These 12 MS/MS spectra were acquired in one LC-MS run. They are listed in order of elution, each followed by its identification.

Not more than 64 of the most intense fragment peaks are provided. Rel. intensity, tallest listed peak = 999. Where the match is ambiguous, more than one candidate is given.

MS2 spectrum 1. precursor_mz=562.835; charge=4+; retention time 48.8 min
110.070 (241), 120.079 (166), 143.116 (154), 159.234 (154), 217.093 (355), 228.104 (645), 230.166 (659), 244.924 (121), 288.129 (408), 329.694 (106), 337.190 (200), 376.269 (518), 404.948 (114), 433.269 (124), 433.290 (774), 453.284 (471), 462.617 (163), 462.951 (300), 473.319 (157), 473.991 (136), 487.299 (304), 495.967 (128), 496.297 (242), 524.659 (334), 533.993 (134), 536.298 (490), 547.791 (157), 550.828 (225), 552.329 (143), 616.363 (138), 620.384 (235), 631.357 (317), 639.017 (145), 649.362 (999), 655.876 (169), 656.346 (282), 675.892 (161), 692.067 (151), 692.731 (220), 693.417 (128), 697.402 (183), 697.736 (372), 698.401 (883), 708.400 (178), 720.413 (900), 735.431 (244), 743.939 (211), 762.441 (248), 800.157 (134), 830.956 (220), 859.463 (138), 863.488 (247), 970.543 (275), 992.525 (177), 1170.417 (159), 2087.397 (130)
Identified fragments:
376.269  y1
433.290  y2
649.362  y4
762.441  y5
863.488  y6
992.525  y7
337.190  b4^2+
693.417  b8^2+
462.617  b8^3+
743.939  b9^2+
496.297  b9^3+
533.993  b10^3+
656.346  b4-NH3
620.384  b7-NH3^2+
735.431  b9-NH3^2+
230.166  intact tag
ID: [TMT6plex]-GRTELLK[TMT6plex]ETISEGK[TMT6plex] (prob. 0.90)
Molecular formula: C90[13C]12H177N22[15N]3O30; Cleavages seen: 7 of 13

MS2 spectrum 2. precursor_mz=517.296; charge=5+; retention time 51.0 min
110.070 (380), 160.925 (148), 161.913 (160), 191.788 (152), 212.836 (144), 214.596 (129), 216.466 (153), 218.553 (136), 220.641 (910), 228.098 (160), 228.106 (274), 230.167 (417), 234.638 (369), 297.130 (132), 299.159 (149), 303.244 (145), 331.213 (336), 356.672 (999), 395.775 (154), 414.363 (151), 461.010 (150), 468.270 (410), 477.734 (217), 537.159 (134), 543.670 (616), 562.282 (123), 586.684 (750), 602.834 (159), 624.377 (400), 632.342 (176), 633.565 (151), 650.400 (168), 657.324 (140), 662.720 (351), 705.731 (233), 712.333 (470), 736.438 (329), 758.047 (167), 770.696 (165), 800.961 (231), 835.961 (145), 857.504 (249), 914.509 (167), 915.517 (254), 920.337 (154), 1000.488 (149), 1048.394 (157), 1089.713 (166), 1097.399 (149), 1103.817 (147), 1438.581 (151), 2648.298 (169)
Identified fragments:
395.775  y3^2+
543.670  y10^3+
586.684  y11^3+
624.377  y12^3+
662.720  y13^3+
705.731  y14^3+
331.213  b1
468.270  b2
234.638  b2^2+
299.159  b3^2+
712.333  b4
356.672  b4^2+
477.734  b6^2+
650.400  y7-NH3^2+
110.070  imm. H
230.167  intact tag
ID: [TMT6plex]-THEDIEAQIREIQGK[TMT6plex]K[TMT6plex] (prob. 0.90)
Molecular formula: C104[13C]12H195N28[15N]3O34; Cleavages seen: 7 of 15

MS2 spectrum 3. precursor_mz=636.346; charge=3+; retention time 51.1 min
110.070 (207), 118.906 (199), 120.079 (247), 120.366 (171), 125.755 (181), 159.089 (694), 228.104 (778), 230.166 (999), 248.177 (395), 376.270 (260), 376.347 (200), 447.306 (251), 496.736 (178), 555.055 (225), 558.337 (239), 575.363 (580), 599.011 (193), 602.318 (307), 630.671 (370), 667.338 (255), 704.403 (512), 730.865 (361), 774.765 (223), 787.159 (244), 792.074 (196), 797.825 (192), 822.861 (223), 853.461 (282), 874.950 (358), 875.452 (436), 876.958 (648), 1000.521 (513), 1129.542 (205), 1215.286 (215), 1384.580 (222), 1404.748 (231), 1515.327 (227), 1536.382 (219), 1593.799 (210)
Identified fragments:
376.270  y1
447.306  y2
575.363  y3
704.403  y4
602.318  b7^2+
730.865  b9^2+
558.337  y3-NH3
853.461  b5-NH3
1000.521  b6-NH3
630.671  precursor-NH3^3+
120.079  imm. F
159.089  imm. W
230.166  intact tag
ID: [TMT6plex]-INREQFWEQAK[TMT6plex] (prob. 0.90)
Molecular formula: C81[13C]8H137N21[15N]2O23; Cleavages seen: 4 of 10

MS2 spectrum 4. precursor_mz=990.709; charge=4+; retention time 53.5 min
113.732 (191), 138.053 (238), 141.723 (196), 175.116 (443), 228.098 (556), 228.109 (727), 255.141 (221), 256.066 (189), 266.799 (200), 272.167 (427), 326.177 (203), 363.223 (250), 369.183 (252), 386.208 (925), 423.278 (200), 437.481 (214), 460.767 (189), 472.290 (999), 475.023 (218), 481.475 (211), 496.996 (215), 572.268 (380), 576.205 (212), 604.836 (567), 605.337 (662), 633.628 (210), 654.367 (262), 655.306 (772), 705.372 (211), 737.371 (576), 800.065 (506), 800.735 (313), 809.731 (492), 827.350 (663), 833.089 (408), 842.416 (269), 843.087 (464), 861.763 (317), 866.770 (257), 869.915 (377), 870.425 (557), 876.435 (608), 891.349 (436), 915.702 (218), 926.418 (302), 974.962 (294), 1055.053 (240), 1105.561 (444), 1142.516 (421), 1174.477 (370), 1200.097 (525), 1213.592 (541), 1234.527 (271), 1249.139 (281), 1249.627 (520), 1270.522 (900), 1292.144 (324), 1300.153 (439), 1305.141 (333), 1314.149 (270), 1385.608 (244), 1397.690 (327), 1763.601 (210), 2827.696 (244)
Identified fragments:
175.116  y1
272.167  y2
386.208  y3
572.268  y5
891.349  y8
472.290  b2
363.223  b4^2+
604.836  b9^2+
654.367  b10^2+
1105.561  b17^2+
737.371  b17^3+
1213.592  b19^2+
842.416  b20^3+
255.141  y2-NH3
369.183  y3-NH3
655.306  y6-CH4SO
827.350  y8-CH4SO
926.418  y9-CH4SO
1270.522  y12-CH4SO
1305.141  b21-NH3^2+
605.337  b9^2+ M+1
ID: [TMT6plex]-LEPRPSVAEVPYRNQEDSEVTPSC[Carbamidomethyl]VGDM[Oxidation]ADNPR (prob. 0.90)
Molecular formula: C162[13C]4H264N47[15N]O60S2; Cleavages seen: 12 of 32

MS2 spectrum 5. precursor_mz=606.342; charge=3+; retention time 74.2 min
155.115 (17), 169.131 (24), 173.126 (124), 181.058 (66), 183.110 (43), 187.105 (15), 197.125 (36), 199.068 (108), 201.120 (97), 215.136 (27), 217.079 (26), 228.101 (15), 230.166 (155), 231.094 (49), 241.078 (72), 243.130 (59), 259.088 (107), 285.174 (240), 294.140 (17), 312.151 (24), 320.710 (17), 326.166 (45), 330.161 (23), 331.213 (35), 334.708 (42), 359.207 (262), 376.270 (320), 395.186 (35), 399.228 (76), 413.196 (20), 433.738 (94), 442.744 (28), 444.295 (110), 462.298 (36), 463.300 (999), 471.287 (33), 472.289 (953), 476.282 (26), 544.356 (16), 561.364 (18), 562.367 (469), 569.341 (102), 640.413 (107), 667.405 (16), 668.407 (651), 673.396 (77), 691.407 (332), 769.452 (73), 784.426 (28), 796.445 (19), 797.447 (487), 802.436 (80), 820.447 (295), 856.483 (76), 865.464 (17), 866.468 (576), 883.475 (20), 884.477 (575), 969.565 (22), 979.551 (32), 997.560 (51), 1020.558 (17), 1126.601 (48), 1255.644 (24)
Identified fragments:
376.270  y1
463.300  y2
562.367  y3
691.407  y4
820.447  y5
1020.558  y7
359.207  b1
472.289  b2
569.341  b3
668.407  b4
797.447  b5
884.477  b6
997.560  b7
1126.601  b8
1255.644  b9
544.356  y3-H2O
673.396  y4-H2O
802.436  y5-H2O
866.468  b6-H2O
979.551  b7-H2O
331.213  a1
444.295  a2
640.413  a4
769.452  a5
856.483  a6
969.565  a7
169.131  internal-PV-CO
173.126  internal-SI-CO
183.110  internal-SI-H2O
187.105  internal-VS
197.125  internal-PV
199.068  internal-ES-H2O
201.120  internal-SI
215.136  internal-IE-CO
217.079  internal-ES
231.094  internal-EE-CO
241.078  internal-EE-H2O
243.130  internal-IE
259.088  internal-EE
312.151  internal-ESI-H2O
326.166  internal-PVE
330.161  internal-ESI
413.196  internal-PVES
230.166  intact tag
ID: [TMT6plex]-EIPVESIEEVSK[TMT6plex] (prob. 0.99)
Molecular formula: C75[13C]8H139N15[15N]2O27; Cleavages seen: 11 of 11

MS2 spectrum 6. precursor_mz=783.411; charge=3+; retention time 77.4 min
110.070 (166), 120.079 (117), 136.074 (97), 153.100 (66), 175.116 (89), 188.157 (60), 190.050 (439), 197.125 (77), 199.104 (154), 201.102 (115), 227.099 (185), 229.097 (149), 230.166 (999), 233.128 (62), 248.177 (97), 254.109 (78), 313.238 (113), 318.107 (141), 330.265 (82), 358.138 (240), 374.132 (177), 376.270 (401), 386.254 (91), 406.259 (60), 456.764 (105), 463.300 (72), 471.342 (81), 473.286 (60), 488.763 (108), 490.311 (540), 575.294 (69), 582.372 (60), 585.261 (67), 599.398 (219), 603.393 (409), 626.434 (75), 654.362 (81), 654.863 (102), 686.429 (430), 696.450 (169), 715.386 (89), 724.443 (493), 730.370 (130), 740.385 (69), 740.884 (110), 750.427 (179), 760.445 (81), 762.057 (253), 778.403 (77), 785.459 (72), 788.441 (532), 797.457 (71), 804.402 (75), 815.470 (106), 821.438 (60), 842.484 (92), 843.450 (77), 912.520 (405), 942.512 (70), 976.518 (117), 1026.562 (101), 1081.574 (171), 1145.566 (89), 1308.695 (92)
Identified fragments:
376.270  y1
490.311  y2
603.393  y3
750.427  y4
976.518  y6
488.763  y6^2+
190.050  b1
318.107  b2
788.441  b4
1145.566  b7
473.286  y2-NH3
686.429  y4-CH4SO
815.470  y5-CH4SO
912.520  y6-CH4SO
456.764  y6-CH4SO^2+
1026.562  y7-CH4SO
254.109  b2-CH4SO
724.443  b4-CH4SO
1081.574  b7-CH4SO
1308.695  b9-CH4SO
760.445  a4
358.138  internal-PME
374.132  internal-PEM[Oxidation]
585.261  internal-PMEIN
599.398  internal-QLK[TMT6plex]
696.450  internal-QLK[TMT6plex]P
715.386  internal-K[TMT6plex]PME
230.166  intact tag
ID: [Acetyl]-M[Oxidation]QLK[TMT6plex]PMEINPEM[Oxidation]LNK[TMT6plex] (prob. 0.99)
Molecular formula: C96[13C]8H176N22[15N]2O30S3; Cleavages seen: 9 of 14

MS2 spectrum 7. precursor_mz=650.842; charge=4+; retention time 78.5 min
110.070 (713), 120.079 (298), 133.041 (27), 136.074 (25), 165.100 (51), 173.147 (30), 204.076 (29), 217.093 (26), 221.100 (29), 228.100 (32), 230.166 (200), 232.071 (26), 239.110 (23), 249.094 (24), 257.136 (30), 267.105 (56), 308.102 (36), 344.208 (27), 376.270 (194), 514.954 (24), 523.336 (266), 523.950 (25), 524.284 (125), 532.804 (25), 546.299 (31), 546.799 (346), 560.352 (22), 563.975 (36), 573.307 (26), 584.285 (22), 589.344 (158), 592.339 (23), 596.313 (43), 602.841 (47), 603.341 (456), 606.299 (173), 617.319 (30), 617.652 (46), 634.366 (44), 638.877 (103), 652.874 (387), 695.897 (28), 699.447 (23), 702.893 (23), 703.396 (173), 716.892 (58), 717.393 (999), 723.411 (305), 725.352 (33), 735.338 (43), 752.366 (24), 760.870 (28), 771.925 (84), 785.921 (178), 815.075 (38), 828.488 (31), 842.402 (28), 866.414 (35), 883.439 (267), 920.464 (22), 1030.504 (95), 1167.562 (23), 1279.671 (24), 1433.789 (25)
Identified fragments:
376.270  y1
523.336  y2
723.411  y4
883.439  y5
1030.504  y6
1167.562  y7
584.285  y7^2+
344.208  b1
606.299  b3
735.338  b4
546.799  b5^2+
603.341  b6^2+
652.874  b7^2+
1433.789  b8
717.393  b8^2+
785.921  b9^2+
524.284  b9^3+
573.307  b10^3+
634.366  y3-H2O
866.414  y5-NH3
204.076  internal-C[Carbamidomethyl]A-CO
232.071  internal-C[Carbamidomethyl]A
239.110  internal-EH-CO
249.094  internal-EH-H2O
267.105  internal-EH
308.102  internal-FC[Carbamidomethyl]
699.447  internal-EK[TMT6plex]LV
110.070  imm. H
120.079  imm. F
133.041  imm. C(cam)
230.166  intact tag
ID: [TMT6plex]-NFDEK[TMT6plex]LVEHFC[Carbamidomethyl]AEFK[TMT6plex] (prob. 0.99)
Molecular formula: C111[13C]12H185N24[15N]3O32S; Cleavages seen: 12 of 14

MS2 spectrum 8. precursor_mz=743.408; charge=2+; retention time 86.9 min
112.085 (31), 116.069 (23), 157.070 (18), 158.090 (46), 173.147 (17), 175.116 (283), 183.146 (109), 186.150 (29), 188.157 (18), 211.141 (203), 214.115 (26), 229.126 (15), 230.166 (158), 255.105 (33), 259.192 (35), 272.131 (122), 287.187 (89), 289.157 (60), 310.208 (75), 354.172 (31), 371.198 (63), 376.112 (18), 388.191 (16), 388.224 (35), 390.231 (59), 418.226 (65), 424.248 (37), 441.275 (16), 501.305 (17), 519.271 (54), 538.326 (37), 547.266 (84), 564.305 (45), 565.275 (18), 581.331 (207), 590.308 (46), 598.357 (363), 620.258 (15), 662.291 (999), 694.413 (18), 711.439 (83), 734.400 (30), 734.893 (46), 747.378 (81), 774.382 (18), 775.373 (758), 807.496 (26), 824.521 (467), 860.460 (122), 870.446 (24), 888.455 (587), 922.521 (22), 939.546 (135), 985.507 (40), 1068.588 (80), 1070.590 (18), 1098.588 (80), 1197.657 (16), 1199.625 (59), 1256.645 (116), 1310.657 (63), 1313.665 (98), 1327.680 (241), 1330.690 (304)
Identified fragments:
175.116  y1
289.157  y2
388.224  y3
501.305  y4
598.357  y5
711.439  y6
824.521  y7
939.546  y8
1068.588  y9
1199.625  y10
287.187  b1
418.226  b2
547.266  b3
662.291  b4
775.373  b5
888.455  b6
985.507  b7
1098.588  b8
1197.657  b9
158.090  y1-NH3
272.131  y2-NH3
371.198  y3-NH3
581.331  y5-NH3
694.413  y6-NH3
807.496  y7-NH3
922.521  y8-NH3
870.446  b6-H2O
259.192  a1
390.231  a2
519.271  a3
747.378  a5
860.460  a6
1070.590  a8
734.400  precursor-H2O^2+
734.893  precursor-NH3^2+
183.146  internal-IP-CO
211.141  internal-IP
214.115  internal-VN
310.208  internal-PLV
376.112  internal-MED
424.248  internal-PLVN
112.085  imm. R-NH3
230.166  intact tag
ID: [TMT6plex]-GMEDLIPLVNR (prob. 0.99)
Molecular formula: C62[13C]4H113N16[15N]O19S; Cleavages seen: 10 of 10

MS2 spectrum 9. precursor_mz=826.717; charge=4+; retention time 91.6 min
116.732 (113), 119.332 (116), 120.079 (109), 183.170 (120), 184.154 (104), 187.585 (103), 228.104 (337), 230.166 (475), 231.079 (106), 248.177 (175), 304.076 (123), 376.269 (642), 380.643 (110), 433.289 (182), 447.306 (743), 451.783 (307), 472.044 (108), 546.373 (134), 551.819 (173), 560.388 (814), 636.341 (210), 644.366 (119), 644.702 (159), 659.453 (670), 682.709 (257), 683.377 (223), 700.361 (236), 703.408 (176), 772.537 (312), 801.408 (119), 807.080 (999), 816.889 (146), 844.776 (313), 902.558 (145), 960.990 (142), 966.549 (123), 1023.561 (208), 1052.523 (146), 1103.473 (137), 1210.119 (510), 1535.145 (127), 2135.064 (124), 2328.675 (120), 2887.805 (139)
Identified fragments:
376.269  y1
447.306  y2
560.388  y3
659.453  y4
772.537  y5
902.558  b4
451.783  b4^2+
551.819  b6^2+
644.366  b11^3+
1023.561  b12^2+
682.709  b12^3+
1210.119  b16^2+
807.080  b16^3+
844.776  b17^3+
230.166  intact tag
644.702  b11^3+ M+1
ID: [TMT6plex]-SK[TMT6plex]LDAEVAK[TMT6plex]WDDSGNDIIVLAK[TMT6plex] (prob. 0.90)
Molecular formula: C137[13C]16H251N31[15N]4O44; Cleavages seen: 10 of 21

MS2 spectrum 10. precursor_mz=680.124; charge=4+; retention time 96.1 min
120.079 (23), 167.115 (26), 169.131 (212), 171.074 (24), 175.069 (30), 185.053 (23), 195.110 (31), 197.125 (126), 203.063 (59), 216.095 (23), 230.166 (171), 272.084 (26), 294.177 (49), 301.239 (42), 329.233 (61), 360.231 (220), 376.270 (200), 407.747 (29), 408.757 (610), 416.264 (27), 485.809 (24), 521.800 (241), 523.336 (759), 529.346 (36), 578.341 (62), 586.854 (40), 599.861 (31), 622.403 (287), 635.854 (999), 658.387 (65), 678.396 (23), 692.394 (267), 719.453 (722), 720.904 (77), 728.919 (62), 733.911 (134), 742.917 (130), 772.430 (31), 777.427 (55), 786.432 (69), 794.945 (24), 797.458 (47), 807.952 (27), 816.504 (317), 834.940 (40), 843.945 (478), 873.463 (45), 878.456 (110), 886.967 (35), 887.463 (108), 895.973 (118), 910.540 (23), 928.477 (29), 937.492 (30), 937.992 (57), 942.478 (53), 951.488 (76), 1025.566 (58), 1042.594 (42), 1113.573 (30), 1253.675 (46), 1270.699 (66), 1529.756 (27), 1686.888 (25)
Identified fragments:
376.270  y1
523.336  y2
622.403  y3
719.453  y4
360.231  y4^2+
816.504  y5
408.757  y5^2+
329.233  b1
416.264  b2
529.346  b3
658.387  b4
407.747  b5^2+
1042.594  b7
521.800  b7^2+
578.341  b8^2+
1270.699  b9
635.854  b9^2+
692.394  b10^2+
742.917  b11^2+
786.432  b12^2+
1686.888  b13
843.945  b13^2+
887.463  b14^2+
951.488  b15^2+
797.458  b5-NH3
910.540  b6-NH3
1025.566  b7-NH3
1253.675  b9-NH3
733.911  b11-H2O^2+
777.427  b12-H2O^2+
834.940  b13-H2O^2+
878.456  b14-H2O^2+
942.478  b15-H2O^2+
301.239  a1
167.115  internal-PP-CO
169.131  internal-PV-CO
175.069  internal-SD-CO
185.053  internal-SD-H2O
195.110  internal-PP
197.125  internal-PV
203.063  internal-SD
216.095  internal-SQ
294.177  internal-PPV
120.079  imm. F
230.166  intact tag
ID: [TMT6plex]-VSLERLDLDLTSDSQPPVFK[TMT6plex] (prob. 0.99)
Molecular formula: C116[13C]8H203N27[15N]2O38; Cleavages seen: 18 of 19

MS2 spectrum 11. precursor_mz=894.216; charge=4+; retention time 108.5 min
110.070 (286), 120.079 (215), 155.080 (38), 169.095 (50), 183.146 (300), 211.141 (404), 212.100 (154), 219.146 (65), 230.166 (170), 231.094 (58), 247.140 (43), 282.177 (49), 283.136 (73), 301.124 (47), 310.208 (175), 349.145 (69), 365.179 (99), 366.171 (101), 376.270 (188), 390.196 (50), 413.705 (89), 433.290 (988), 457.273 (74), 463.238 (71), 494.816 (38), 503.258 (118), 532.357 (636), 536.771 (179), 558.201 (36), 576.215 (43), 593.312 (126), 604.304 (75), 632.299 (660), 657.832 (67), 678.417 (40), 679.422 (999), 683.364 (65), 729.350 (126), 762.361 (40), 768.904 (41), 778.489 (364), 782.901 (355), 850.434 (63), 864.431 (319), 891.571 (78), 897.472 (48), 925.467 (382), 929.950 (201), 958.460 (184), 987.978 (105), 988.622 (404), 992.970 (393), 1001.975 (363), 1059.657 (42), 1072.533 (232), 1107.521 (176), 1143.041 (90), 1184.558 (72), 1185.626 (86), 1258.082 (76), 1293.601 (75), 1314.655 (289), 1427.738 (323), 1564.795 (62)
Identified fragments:
376.270  y1
433.290  y2
532.357  y3
679.422  y4
778.489  y5
891.571  y6
988.622  y7
494.816  y7^2+
1059.657  y8
503.258  b3
632.299  b4
729.350  b5
925.467  b7
1072.533  b8
1185.626  b9
1314.655  b10
1427.738  b11
1564.795  b12
782.901  b12^2+
864.431  b13^2+
929.950  b14^2+
958.460  b15^2+
1001.975  b16^2+
1107.521  b18^2+
1143.041  b19^2+
1258.082  b21^2+
1293.601  b22^2+
992.970  b16-H2O^2+
1184.558  b20-H2O^2+
604.304  a4
897.472  a7
169.095  internal-AP
183.146  internal-PL-CO
211.141  internal-PL
212.100  internal-PN
219.146  internal-VF-CO
231.094  internal-TE
247.140  internal-VF
282.177  internal-APL
283.136  internal-PNA
301.124  internal-HY
310.208  internal-PLV
390.196  internal-FLE
457.273  internal-PVFL
683.364  internal-PPVFLE
110.070  imm. H
120.079  imm. F
230.166  intact tag
ID: [TMT6plex]-GSEEPPVFLEIHYMGSPNATEAPLVFVGK[TMT6plex] (prob. 0.90)
Molecular formula: C159[13C]8H255N35[15N]2O47S; Cleavages seen: 23 of 28

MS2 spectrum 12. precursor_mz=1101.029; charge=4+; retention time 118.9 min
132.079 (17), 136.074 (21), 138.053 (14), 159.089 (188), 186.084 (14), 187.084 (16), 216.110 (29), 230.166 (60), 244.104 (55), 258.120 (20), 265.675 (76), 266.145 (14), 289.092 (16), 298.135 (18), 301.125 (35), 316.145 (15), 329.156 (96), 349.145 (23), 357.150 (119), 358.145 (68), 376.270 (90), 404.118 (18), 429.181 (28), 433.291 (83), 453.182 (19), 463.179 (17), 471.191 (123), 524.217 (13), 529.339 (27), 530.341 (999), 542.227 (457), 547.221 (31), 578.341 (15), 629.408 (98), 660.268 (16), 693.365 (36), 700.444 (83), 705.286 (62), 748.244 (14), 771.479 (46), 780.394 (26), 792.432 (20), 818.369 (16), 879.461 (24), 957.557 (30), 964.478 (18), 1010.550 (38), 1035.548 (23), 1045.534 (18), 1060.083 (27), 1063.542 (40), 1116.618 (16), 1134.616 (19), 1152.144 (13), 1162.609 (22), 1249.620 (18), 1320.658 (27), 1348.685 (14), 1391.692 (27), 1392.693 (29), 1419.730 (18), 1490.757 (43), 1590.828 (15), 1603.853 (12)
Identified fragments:
376.270  y1
433.291  y2
530.341  y3
265.675  y3^2+
629.408  y4
700.444  y5
771.479  y6
957.557  y7
1010.550  y15^2+
1060.083  y16^2+
1116.618  y17^2+
1152.144  y18^2+
357.150  b3
471.191  b4
542.227  b5
705.286  b6
818.369  b7
453.182  b4-H2O
524.217  b5-H2O
329.156  a3
186.084  internal-NA
216.110  internal-GW-CO
244.104  internal-GW
258.120  internal-WA
289.092  internal-C[Carbamidomethyl]Q
298.135  internal-IDS-H2O
301.125  internal-WN
316.145  internal-IDS
349.145  internal-NAY
358.145  internal-GWN
404.118  internal-C[Carbamidomethyl]QD
429.181  internal-GWNA
463.179  internal-DSLM[Oxidation]
578.341  internal-GYK[TMT6plex]
693.365  internal-GYK[TMT6plex]D
136.074  imm. Y
159.089  imm. W
230.166  intact tag
ID: [Acetyl]-AGWNAYIDSLM[Oxidation]ADGTC[Carbamidomethyl]QDAAIVGYK[TMT6plex]DSPSVWAAVPGK[TMT6plex] (prob. 0.90)
Molecular formula: C190[13C]8H300N46[15N]2O61S2; Cleavages seen: 16 of 36

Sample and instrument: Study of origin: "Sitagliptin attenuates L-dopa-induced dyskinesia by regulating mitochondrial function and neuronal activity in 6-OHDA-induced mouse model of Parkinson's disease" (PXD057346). The sample analysed here came from Mus musculus. Conditions of this sample: run type: fraction series; material: striatum; mixed conditions: vehicle + L-dopa and sitagliptin + L-dopa; fraction: fraction 05. Proteins were cut into peptides with trypsin. Instrument = Orbitrap Exploris 240; fragmentation = HCD.